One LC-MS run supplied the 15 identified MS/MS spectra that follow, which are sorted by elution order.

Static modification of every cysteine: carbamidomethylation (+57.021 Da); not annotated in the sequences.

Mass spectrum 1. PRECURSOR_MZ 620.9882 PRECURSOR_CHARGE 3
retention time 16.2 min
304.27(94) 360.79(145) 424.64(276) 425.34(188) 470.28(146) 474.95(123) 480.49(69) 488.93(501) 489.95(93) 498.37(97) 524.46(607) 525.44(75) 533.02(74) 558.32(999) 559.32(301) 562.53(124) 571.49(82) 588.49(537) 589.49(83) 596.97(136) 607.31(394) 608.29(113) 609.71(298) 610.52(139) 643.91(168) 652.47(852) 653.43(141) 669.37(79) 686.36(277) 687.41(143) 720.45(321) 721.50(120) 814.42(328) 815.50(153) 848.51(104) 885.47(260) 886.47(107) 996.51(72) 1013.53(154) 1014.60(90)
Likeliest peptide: RANQHLQQAQQPQTGR
Assignment confidence: confident
Other contenders: none in contention
Modified residues: none; Calculated monoisotopic mass: 1859.9463 Da; Precursor mass error: -1.9 ppm; Bond coverage: 8 of 15; Taxon: Mycobacterium tuberculosis; Order taken from the database: R1-Q4, P12-R16
Fragment assignments: 558.32 y5, 652.47 b11 2+, 524.46 b9 2+, 588.49 b10 2+, 488.93 b8 2+, 607.31 b5, 814.42 y7, 720.45 b6, 559.32 y5 M+1, 686.36 y6, 885.47 y8, 1013.53 y9, 470.28 b4, 360.79 b6 2+, 687.41 y6 M+1, 721.50 b6 M+1, 608.29 b5 M+1, 886.47 y8 M+1, 848.51 b7, 498.37 y9-H2O 2+, 304.27 b5 2+, 1014.60 y9 M+1, 571.49 y10 2+, 669.37 y6-NH3, 996.51 y9-NH3

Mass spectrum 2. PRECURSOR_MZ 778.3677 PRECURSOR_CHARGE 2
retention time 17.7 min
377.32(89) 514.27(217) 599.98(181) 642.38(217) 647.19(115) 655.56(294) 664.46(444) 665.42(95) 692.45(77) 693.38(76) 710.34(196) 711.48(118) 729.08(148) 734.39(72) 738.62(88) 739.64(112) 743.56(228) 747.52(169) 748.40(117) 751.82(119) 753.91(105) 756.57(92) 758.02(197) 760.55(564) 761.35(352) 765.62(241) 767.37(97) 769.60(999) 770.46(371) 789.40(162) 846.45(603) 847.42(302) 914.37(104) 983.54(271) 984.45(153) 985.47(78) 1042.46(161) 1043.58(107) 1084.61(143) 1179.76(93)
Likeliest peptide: VEENTHGFQHTTR
Assignment confidence: confident
Other contenders: none in contention
Modified residues: none; Calculated monoisotopic mass: 1554.7175 Da; Precursor mass error: +2.1 ppm; Bond coverage: 10 of 12; Taxon: Mycobacterium tuberculosis; Order taken from the database: T11-R13
Fragment assignments: 769.60 precursor-H2O 2+, 846.45 y7, 664.46 y11 2+, 847.42 y7 M+1, 983.54 y8, 514.27 y4, 642.38 y5, 710.34 b6, 599.98 y10 2+, 789.40 y6, 1042.46 b9, 984.45 y8 M+1, 729.08 y12 2+, 1084.61 y9, 711.48 b6 M+1, 1043.58 b9 M+1, 914.37 b8, 767.37 b7, 377.32 y3, 692.45 b6-H2O

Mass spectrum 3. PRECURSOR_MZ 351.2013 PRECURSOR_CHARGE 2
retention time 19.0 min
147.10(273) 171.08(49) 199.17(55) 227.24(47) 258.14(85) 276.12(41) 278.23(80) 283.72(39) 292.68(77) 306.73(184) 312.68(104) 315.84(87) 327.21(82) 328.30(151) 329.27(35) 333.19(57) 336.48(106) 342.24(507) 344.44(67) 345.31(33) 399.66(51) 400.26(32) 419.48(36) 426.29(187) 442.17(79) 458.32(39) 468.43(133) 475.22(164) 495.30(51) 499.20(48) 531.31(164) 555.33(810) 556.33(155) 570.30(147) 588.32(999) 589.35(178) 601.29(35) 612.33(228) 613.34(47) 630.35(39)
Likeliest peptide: IGRVEGA
Assignment confidence: confident
Other contenders: none in contention
Modified residues: none; Calculated monoisotopic mass: 700.3868 Da; Precursor mass error: +1.8 ppm; Bond coverage: 6 of 6; Order taken from the database: none
Fragment assignments: 588.32 y6, 555.33 b5, 342.24 precursor-H2O 2+, 147.10 y2, 612.33 b6, 426.29 b4, 306.73 b6 2+, 589.35 y6 M+1, 531.31 y5, 556.33 b5 M+1, 570.30 y6-H2O, 258.14 y3-H2O, 327.21 b3, 171.08 b2, 613.34 b6 M+1, 276.12 y3

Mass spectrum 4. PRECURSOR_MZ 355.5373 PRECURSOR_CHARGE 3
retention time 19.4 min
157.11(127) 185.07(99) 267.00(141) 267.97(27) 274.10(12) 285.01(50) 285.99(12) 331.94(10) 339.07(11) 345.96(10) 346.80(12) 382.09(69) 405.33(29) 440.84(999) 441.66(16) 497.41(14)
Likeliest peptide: AIAGHIGAQAR
Assignment confidence: probable
Other contenders: none in contention
Modified residues: none; Calculated monoisotopic mass: 1063.5887 Da; Precursor mass error: +1.3 ppm; Bond coverage: 2 of 10; Order taken from the database: A1-I2, G4-R11
Fragment assignments: 440.84 y9 2+, 157.11 a2 or y1-H2O, 185.07 b2, 405.33 y8 2+

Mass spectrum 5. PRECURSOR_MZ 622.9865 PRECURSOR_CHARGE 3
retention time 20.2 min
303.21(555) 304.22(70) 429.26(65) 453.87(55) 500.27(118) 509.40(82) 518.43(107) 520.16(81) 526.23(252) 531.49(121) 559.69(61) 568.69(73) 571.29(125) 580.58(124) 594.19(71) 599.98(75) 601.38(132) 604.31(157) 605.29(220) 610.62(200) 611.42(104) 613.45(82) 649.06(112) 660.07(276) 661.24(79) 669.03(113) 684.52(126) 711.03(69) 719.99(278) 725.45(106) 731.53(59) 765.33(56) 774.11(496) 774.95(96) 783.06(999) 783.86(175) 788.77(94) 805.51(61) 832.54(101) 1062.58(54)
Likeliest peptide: AGYHAAPHTETTVLDKR
Assignment confidence: confident
Other contenders: none in contention
Modified residues: none; Calculated monoisotopic mass: 1865.9384 Da; Precursor mass error: -0.4 ppm; Bond coverage: 12 of 16; Taxon: Mycobacterium tuberculosis; Order taken from the database: A1-G2, P7-H8, T12-V13, K16-R17
Fragment assignments: 783.06 b15 2+, 303.21 y2, 774.11 b15-H2O 2+, 719.99 y13 2+, 660.07 b13-H2O 2+, 526.23 y14 3+, 684.52 y12 2+, 571.29 b6, 580.58 y15 3+, 531.49 y4, 500.27 b5, 669.03 b13 2+, 649.06 y11 2+, 518.43 b10 2+, 725.45 b14 2+, 832.54 y7, 788.77 y14 2+, 613.45 y5-NH3, 509.40 b10-H2O 2+, 568.69 b11 2+, 711.03 y13-H2O 2+, 429.26 b4, 805.51 b8, 731.53 y6, 453.87 b9 2+, 1062.58 y9

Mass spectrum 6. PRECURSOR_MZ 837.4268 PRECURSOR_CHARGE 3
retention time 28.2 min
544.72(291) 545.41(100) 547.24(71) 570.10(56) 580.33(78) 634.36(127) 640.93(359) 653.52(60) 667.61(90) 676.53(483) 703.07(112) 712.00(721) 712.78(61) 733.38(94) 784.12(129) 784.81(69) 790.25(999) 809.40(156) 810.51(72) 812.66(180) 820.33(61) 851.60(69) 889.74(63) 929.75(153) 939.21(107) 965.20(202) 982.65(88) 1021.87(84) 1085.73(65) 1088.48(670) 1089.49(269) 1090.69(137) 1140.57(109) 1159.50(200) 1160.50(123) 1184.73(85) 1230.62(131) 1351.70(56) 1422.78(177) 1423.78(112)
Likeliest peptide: AAPTQLARPM(+15.99)NLAAPEEVSSEVRG
Assignment confidence: confident
Other contenders: none in contention
Modified residues: oxidation on M10; Calculated monoisotopic mass: 2509.2595 Da; Precursor mass error: -0.4 ppm; Bond coverage: 13 of 23; Order taken from the database: P3-T4, P9-L12, P15-E17, S20-R23
Fragment assignments: 790.25 y22 3+, 712.00 b14 2+, 1088.48 y10, 676.53 b13 2+, 640.93 b12 2+, 544.72 y10 2+, 1089.49 y10 M+1, 965.20 y18 2+, 1159.50 y11, 812.66 b23 3+, 1422.78 b14, 809.40 b8, 929.75 y17 2+, 1230.62 y12, 634.36 y6, 1160.50 y11 M+1, 703.07 b14-H2O 2+, 1423.78 b14 M+1, 939.21 b18 2+, 733.38 y7, 982.65 b19 2+, 1184.73 y22 2+, 1021.87 y19 2+, 580.33 y11 2+, 810.51 b8 M+1, 547.24 y5, 851.60 y16 2+, 1085.73 y20 2+, 889.74 b17 2+, 653.52 b7, 1351.70 b13

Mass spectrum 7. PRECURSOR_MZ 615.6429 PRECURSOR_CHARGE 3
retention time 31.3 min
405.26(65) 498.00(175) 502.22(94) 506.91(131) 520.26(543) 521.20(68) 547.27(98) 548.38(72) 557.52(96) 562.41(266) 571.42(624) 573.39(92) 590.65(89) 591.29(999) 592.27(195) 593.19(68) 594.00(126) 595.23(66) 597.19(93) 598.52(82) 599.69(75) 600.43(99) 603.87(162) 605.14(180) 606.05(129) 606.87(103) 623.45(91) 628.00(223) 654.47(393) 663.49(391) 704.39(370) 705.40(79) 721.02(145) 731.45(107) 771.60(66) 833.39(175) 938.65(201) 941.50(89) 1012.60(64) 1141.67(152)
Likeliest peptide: AGTVHLGGTFAEIADTER
Assignment confidence: probable
Other contenders: none in contention
Modified residues: none; Calculated monoisotopic mass: 1843.9064 Da; Precursor mass error: +0.2 ppm; Bond coverage: 8 of 17; Order taken from the database: A1-G7, G8-F10, E17-R18
Fragment assignments: 591.29 y5, 571.42 b12 2+, 520.26 y4, 654.47 b14-H2O 2+, 663.49 b14 2+, 704.39 y6, 562.41 b12-H2O 2+, 628.00 b13 2+, 592.27 y5 M+1, 605.14 y11 2+, 498.00 b11-H2O 2+, 833.39 y7, 1141.67 b12, 721.02 b15 2+, 506.91 b11 2+, 502.22 y4-H2O, 941.50 b10, 705.40 y6 M+1, 521.20 y4 M+1, 771.60 b16 2+, 405.26 y3, 1012.60 b11

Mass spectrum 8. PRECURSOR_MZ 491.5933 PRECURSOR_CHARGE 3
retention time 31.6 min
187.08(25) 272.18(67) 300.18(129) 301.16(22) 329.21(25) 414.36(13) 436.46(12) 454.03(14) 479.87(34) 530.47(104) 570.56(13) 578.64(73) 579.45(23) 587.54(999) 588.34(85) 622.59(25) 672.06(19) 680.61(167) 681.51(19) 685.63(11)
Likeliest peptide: LWNSTWDLKPGR
Assignment confidence: confident
Other contenders: none in contention
Modified residues: none; Calculated monoisotopic mass: 1471.7572 Da; Precursor mass error: +0.6 ppm; Bond coverage: 4 of 11; Taxon: Mycobacterium tuberculosis; Order taken from the database: S4-K9, P10-R12
Fragment assignments: 587.54 y10 2+, 680.61 y11 2+, 300.18 b2, 530.47 y9 2+, 578.64 y10-H2O 2+, 272.18 a2, 329.21 y3, 414.36 b3

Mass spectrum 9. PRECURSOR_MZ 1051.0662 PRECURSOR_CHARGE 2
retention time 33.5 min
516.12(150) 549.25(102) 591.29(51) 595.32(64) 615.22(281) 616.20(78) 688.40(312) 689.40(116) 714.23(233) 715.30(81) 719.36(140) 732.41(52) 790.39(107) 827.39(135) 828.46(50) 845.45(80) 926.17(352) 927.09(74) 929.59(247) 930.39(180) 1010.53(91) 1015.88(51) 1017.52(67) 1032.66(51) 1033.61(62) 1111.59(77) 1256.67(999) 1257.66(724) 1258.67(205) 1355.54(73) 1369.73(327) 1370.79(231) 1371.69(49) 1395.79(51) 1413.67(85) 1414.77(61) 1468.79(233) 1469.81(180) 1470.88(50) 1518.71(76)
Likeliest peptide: SYPDAVVLPAASELPPPLHK
Assignment confidence: probable
Other contenders: none in contention
Modified residues: none; Calculated monoisotopic mass: 2100.1255 Da; Precursor mass error: -3.7 ppm; Bond coverage: 7 of 19; Taxon: Mycobacterium tuberculosis; Order taken from the database: S1-Y2, P3-V6, P9-A11, S12-L14, P16-K20
Fragment assignments: 1256.67 y12, 1257.66 y12 M+1, 926.17 y18 2+, 1369.73 y13, 688.40 y6, 615.22 b6-H2O, 1468.79 y14, 714.23 b7-H2O, 1370.79 y13 M+1, 1469.81 y14 M+1, 516.12 b5-H2O, 827.39 b8-H2O, 689.40 y6 M+1, 1413.67 b14, 715.30 b7-H2O M+1, 845.45 b8, 1017.52 y9, 1414.77 b14 M+1, 732.41 b7, 591.29 y5, 1395.79 b14-H2O, 828.46 b8-H2O M+1

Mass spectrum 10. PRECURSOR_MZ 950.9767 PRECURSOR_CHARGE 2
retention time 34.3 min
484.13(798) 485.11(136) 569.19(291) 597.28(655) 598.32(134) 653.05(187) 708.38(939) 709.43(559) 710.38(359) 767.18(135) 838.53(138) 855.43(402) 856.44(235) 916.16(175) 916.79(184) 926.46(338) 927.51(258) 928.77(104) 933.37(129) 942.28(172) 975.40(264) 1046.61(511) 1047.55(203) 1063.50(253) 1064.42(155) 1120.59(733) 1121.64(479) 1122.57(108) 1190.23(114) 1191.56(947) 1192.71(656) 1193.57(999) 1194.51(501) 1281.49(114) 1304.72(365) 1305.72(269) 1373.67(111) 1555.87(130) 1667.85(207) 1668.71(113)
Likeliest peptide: (-17.03)-QQEDIIAGHAFPTYLSK
Assignment confidence: confident
Other contenders: none in contention
Modified residues: cyclisation to pyroglutamate on the N-terminus; Calculated monoisotopic mass: 1899.9367 Da; Precursor mass error: +1.1 ppm; Bond coverage: 10 of 16; Order taken from the database: Q1-E3, P12-L15, S16-K17
Fragment assignments: 1193.57 b11, 1191.56 y11, 708.38 y6, 484.13 b4, 1120.59 y10, 1192.71 y11 M+1, 597.28 b5, 709.43 y6 M+1, 1046.61 b10, 1194.51 b11 M+1, 1121.64 y10 M+1, 855.43 y7, 1304.72 y12, 926.46 y8, 569.19 a5, 1305.72 y12 M+1, 975.40 b9, 1063.50 y9, 856.44 y7 M+1, 1667.85 b15, 1047.55 b10 M+1, 653.05 y12 2+, 942.28 precursor-H2O 2+, 1064.42 y9 M+1, 838.53 b8 or y7-NH3, 485.11 b4 M+1, 767.18 y14 2+, 598.32 b5 M+1, 1668.71 b15 M+1, 1373.67 b13-H2O

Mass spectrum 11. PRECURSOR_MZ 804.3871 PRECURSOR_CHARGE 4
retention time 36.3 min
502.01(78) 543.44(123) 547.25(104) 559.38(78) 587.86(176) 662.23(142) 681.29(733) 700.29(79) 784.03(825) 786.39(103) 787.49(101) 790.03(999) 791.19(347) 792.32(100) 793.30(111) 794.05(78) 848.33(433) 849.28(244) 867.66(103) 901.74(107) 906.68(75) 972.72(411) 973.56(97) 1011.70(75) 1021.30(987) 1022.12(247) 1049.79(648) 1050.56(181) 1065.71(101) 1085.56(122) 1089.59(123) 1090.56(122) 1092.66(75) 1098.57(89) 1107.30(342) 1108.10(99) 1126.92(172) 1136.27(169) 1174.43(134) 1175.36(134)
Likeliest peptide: M(+15.99)HYVDEGPGDGPPIVLLHGEPTWSYLYR
Assignment confidence: probable
Other contenders: none in contention
Modified residues: oxidation on M1; Calculated monoisotopic mass: 3213.5230 Da; Precursor mass error: -1.1 ppm; Bond coverage: 8 of 27; Taxon: Mycobacterium tuberculosis; Order taken from the database: M1-V4, E6-G7, P8-G9, P12-I14, V15-E20, P21-R28
Fragment assignments: 790.03 y21 3+, 1021.30 y17 2+, 681.29 y17 3+, 1049.79 y18 2+, 848.33 b7, 972.72 y16 2+ or b18 2+, 1107.30 y19 2+, 849.28 b7 M+1, 587.86 b11 2+, 662.23 b5, 1174.43 b11, 543.44 y8 2+, 1085.56 y8, 547.25 b4, 867.66 y14 2+, 1065.71 b20 2+, 700.29 y18 3+, 502.01 b9 2+, 559.38 b10 2+

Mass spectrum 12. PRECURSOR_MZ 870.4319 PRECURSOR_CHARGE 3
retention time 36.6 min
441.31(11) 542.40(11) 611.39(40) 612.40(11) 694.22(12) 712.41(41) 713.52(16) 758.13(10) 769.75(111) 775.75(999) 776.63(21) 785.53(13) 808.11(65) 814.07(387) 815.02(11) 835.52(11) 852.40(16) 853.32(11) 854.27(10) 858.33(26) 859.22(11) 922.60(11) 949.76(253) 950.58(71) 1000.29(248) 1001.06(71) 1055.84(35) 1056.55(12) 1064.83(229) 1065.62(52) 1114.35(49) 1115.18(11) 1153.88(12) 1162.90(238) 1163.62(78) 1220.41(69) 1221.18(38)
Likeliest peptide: GLDPVETPEEYEAAWHSELPIVK
Assignment confidence: probable
Other contenders: none in contention
Modified residues: none; Calculated monoisotopic mass: 2608.2697 Da; Precursor mass error: +1.6 ppm; Bond coverage: 6 of 22; Taxon: Mycobacterium tuberculosis; Order taken from the database: G1-L2, P8-K23
Fragment assignments: 775.75 y20 3+, 814.07 y21 3+, 949.76 y16 2+, 1000.29 y17 2+, 1162.90 y20 2+, 1064.83 y18 2+, 769.75 y20-H2O 3+, 1220.41 y21 2+, 1114.35 y19 2+, 712.41 b7, 611.39 b6, 713.52 b7 M+1, 612.40 b6 M+1

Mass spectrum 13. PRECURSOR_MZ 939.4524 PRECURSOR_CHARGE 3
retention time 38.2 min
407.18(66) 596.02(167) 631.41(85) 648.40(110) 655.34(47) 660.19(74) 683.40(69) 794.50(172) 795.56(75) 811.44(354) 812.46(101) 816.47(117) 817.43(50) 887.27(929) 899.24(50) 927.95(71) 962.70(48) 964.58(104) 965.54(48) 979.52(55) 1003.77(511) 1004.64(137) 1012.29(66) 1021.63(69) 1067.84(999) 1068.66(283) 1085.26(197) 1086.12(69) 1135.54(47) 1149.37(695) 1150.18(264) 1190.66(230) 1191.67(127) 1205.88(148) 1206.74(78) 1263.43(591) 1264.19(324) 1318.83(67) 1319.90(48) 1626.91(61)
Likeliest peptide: KYQDIYPLNFDNDPEGLYDEVLR
Assignment confidence: probable
Other contenders: none in contention
Modified residues: none; Calculated monoisotopic mass: 2815.3341 Da; Precursor mass error: +0.5 ppm; Bond coverage: 9 of 22; Taxon: Mycobacterium tuberculosis; Order taken from the database: K1-Y2, Q3-I5, P7-L8, F10-D13, P14-E15, G16-L17, D19-R23
Fragment assignments: 1263.43 y21 2+, 1003.77 y17 2+, 811.44 b6, 1190.66 y10, 1085.26 y18 2+, 794.50 y6, 596.02 y10 2+, 1191.67 y10 M+1, 648.40 b5, 964.58 y8, 812.46 b6 M+1, 631.41 y5, 795.56 y6 M+1, 1021.63 b8, 1012.29 b17 2+, 1626.91 b13, 965.54 y8 M+1, 1135.54 b9

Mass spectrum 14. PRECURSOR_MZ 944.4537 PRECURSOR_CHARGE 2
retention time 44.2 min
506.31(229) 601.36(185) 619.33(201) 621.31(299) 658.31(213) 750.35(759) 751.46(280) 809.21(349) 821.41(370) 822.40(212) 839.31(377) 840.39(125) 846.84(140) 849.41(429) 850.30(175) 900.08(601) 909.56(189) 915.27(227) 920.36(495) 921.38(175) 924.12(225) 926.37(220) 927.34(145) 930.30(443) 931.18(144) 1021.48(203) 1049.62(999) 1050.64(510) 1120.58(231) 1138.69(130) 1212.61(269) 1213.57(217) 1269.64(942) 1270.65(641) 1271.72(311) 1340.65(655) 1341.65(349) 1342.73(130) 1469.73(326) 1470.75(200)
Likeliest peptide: TGLFEAGYVTVEDMLSR
Assignment confidence: probable
Other contenders: none in contention
Modified residues: none; Calculated monoisotopic mass: 1886.9084 Da; Precursor mass error: -8.2 ppm; Bond coverage: 10 of 16; Order taken from the database: T1-L3, V9-T10, M14-R17
Fragment assignments: 1049.62 y9, 1269.64 y11, 750.35 y6, 1340.65 y12, 1270.65 y11 M+1, 1050.64 y9 M+1, 849.41 y7, 839.31 b8, 821.41 b8-H2O, 809.21 y14 2+, 1341.65 y12 M+1, 1469.73 y13, 621.31 y5, 751.46 y6 M+1, 1212.61 y10, 1120.58 b11-H2O, 506.31 y4, 1213.57 y10 M+1, 658.31 b7-H2O, 822.40 b8-H2O M+1, 1021.48 b10-H2O, 619.33 b6, 1470.75 y13 M+1, 601.36 b6-H2O, 850.30 y7 M+1, 1138.69 b11, 840.39 b8 M+1

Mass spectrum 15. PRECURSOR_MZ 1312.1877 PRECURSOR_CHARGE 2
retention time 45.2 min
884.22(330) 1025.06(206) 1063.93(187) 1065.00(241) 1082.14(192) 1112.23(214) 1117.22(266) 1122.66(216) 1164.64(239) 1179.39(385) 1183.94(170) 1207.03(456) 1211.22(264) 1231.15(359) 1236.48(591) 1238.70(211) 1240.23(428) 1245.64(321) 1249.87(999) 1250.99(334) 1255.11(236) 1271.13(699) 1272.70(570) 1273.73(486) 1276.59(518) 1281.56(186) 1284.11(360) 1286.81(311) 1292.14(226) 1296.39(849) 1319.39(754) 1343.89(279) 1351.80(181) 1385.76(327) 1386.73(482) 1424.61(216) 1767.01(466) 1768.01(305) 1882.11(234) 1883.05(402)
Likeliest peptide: (-17.03)-QVALTFVDPQGVLPDDVLQETLSR
Assignment confidence: probable
Other contenders: none in contention
Modified residues: cyclisation to pyroglutamate on the N-terminus; Calculated monoisotopic mass: 2622.3541 Da; Precursor mass error: +2.6 ppm; Bond coverage: 5 of 23; Taxon: Mycobacterium tuberculosis; Order taken from the database: Q1-T5, F6-V7, P9-V12, P14-R24
Fragment assignments: 1272.70 y11, 1273.73 y11 M+1, 1767.01 y16, 884.22 y16 2+, 1385.76 y12, 1768.01 y16 M+1, 1065.00 y19 2+, 1882.11 y17, 1122.66 b11-NH3, 1238.70 b12, 1351.80 b13

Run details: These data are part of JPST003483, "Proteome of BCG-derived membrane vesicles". This one is from Mycobacterium tuberculosis variant bovis BCG. Sample details: strain: BCG; material: membrane vesicles; extract: SDS-PAGE in-gel tryptic digest. Digestion protease: trypsin. Measured on LTQ Orbitrap Velos Pro. MS2 resolution: low (0.5 m/z tolerance).